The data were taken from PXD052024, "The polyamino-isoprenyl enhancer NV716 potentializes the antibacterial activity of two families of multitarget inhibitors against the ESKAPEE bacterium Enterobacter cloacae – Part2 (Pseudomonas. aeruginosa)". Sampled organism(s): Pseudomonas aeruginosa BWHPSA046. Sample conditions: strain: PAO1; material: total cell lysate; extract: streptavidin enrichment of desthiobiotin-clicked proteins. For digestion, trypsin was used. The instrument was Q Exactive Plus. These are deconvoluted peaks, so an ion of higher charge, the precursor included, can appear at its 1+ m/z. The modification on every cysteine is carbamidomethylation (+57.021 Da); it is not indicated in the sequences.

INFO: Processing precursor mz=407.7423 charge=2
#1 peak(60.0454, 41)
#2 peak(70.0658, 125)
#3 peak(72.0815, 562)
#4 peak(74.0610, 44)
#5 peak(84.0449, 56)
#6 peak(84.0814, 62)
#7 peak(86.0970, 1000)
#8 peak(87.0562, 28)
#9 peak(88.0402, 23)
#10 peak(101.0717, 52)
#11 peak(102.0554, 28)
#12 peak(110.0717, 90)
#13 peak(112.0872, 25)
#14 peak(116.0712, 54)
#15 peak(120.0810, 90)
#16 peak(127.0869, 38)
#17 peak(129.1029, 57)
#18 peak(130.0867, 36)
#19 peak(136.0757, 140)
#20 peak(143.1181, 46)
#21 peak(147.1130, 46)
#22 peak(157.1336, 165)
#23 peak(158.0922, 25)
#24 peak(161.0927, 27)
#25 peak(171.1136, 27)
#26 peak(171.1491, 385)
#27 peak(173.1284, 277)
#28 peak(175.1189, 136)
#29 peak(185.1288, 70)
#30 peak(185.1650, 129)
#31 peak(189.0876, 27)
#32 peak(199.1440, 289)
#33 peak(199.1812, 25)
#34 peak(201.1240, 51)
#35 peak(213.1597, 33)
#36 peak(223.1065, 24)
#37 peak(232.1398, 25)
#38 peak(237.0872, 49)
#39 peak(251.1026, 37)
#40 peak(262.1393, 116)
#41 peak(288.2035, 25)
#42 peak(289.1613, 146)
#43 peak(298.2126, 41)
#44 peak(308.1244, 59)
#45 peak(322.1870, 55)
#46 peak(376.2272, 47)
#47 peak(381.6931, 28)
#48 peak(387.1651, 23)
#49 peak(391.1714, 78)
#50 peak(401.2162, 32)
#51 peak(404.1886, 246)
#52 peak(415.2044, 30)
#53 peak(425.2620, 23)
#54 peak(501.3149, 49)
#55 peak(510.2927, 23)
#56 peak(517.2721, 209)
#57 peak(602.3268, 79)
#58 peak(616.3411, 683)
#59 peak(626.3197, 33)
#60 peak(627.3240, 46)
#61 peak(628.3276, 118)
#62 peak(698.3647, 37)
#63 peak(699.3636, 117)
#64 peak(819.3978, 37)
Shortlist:
1. VVVLN[+0.9840]GGR, 99%
Modifications: deamidation on N5; Formula: C35H63N11O11; Calculated mass: 813.4709 Da; Cleavages seen: 6 of 7; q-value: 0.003
Annotation:
- 72.0815: Imm-V
- 86.0970: Imm-L/I
- 112.0872: Imm-R-NH3
- 158.0922: y1-NH3
- 171.1491: a2
- 175.1189: y1
- 185.1650: int VL-CO
- 199.1440: b2
- 213.1597: int VL
- 232.1398: y2
- 289.1613: y3
- 298.2126: b3
- 387.1651: y4-NH3
- 404.1886: y4
- 517.2721: y5
- 616.3411: y6